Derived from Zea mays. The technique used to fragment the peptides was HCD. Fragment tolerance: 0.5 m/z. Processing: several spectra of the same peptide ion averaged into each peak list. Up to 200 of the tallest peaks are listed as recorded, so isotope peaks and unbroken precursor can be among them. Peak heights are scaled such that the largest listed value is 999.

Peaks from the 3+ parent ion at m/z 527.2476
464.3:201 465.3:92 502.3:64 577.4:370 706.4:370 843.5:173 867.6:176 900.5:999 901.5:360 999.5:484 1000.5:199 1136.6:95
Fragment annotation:
* 464.3 = y3 +C(cam)ER
* 577.4 = y4 +L
* 706.4 = y5 +E
* 843.5 = y6 +H
* 900.5 = y7 +G
* 999.5 = y8 +V
* 1136.6 = y9 +H
* 502.3 = b10 2+
* 901.5 = y7 iso1
* 1000.5 = y8 iso1
Candidate: SGAEVHVGHELC(cam)ER
Estimated probability: 0.99
PTMs: carbamidomethylation on C12; Theoretical neutral mass: 1578.7209 Da; Explained intensity: 93%; Backbone bonds with an ion: 7 of 13